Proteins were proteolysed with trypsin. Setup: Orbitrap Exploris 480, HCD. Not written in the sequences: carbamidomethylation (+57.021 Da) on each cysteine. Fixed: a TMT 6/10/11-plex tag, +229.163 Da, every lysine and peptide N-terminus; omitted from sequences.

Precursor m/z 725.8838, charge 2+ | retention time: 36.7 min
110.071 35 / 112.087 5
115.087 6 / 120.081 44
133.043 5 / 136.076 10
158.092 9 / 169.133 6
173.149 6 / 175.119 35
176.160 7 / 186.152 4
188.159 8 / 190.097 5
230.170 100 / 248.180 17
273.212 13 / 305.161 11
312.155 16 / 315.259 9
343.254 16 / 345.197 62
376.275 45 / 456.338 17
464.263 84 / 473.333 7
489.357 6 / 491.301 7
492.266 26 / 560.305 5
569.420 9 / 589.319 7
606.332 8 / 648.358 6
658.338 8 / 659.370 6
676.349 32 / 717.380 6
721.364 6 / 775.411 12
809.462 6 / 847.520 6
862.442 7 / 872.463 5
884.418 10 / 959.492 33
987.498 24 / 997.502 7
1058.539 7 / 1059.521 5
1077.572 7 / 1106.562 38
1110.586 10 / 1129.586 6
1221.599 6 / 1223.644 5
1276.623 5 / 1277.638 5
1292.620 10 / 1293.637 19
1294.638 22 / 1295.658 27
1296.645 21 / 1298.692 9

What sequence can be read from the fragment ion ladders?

The precursor ion (m/z 725.8838, charge 2+) has a neutral mass of 1449.753 Da.

y series from the C-terminal end, starting value H2O + H+ (19.018):
y1 175.119: +156.101 = R
y(n) 464.263: +289.144 = residues left unassigned
y(n) 775.411: +311.148 = residues left unassigned
y(n) 862.442: +87.031 = S
y(n) 959.492: +97.050 = P
y(n) 1106.562: +147.070 = F
From the end of the y ladder to the whole peptide (MH+): 344.20 = possibly D, after taking off the terminal +229.16

b fragments, read from the N-terminus, starting with one proton (1.007):
b1 345.197: +344.190 = possibly D, after taking off the terminal +229.16
b2 492.266: +147.069 = F
b3 589.319: +97.053 = P
b4 676.349: +87.030 = S
b6 872.463: +196.114 = perhaps P + V (order unknown)
b7 987.498: +115.035 = D
b8 1058.539: +71.041 = A
Delta mass, final b ion to full peptide (MH+ minus water): 374.21 = residues left unassigned

b 1058.539 plus y 175.119 differs from the neutral mass plus two protons by 218.11 = perhaps A + F (order unknown)

These steps get as far as <344.190>FPS<196.114>DA<218.11>R, leaving the gaps open.

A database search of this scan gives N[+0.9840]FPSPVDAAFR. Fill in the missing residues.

[+229.1629]-N[+0.9840] accounts for the 344.190 gap (calc. 344.190).
PV accounts for the 196.114 gap (calc. 196.121).
AF accounts for the 218.11 gap (calc. 218.106).
The whole peptide comes to 1449.746 Da, against 1449.753 measured.

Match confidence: 0.90
Fragment ions: {"R-17 immonium": 112.087, "F immonium": 120.081, "y1-17": 158.092, "y1": 175.119, "whole tag": 230.170, "y2-17": 305.161, "PVD internal": 312.155, "b1": 345.197, "y4": 464.263, "b2": 492.266, "b3": 589.319, "a4": 648.358, "b4-18": 658.338, "b4": 676.349, "y7": 775.411, "y8": 862.442, "b6": 872.463, "y9": 959.492, "b7": 987.498, "b8": 1058.539, "y10": 1106.562}